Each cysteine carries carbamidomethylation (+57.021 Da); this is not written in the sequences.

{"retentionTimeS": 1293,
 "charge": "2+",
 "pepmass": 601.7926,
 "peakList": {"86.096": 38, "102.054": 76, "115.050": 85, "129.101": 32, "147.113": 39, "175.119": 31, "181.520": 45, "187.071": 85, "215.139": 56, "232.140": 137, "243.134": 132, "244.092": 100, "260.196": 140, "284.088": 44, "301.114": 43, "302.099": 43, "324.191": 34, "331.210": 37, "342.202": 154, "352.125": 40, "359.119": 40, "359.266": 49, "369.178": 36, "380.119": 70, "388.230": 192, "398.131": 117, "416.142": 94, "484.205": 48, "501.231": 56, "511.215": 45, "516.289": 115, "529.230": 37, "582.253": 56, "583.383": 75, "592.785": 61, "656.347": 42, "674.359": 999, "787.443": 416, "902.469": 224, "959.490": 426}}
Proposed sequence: GGEGDLASQGVGR
Confidence: 99%
Modified residues: none
Calculated monoisotopic mass: 1201.5687 Da
Mass error: +1.6 ppm
Explained intensity: 79%
Bonds covered: 10 of 12
Species: Toxoplasma gondii
Neutral mass: 1201.571 Da
Residues whose order the peaks leave open: A7-S8
Peak assignments:
mz,ion
86.096,immonium L/I
102.054,immonium E
115.050,b2
175.119,y1
187.071,int. GE
232.140,y2
244.092,b3
284.088,int. EGD-H2O
301.114,b4
302.099,int. EGD
331.210,y3
359.119,int. GEGD
388.230,y4
398.131,b5-H2O
416.142,b5
501.231,a6
511.215,b6-H2O
516.289,y5
529.230,b6
582.253,b7-H2O
592.785,precursor-H2O(2+)
656.347,y7-H2O
674.359,y7
787.443,y8
902.469,y9
959.490,y10

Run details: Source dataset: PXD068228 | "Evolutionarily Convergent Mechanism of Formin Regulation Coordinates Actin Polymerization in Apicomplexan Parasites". The sample was prepared from Toxoplasma gondii ME49. Conditions of this sample: strain: ME49; extract: in-gel tryptic digest. Proteolytic enzyme: trypsin. For these measurements the instrument was Orbitrap Eclipse.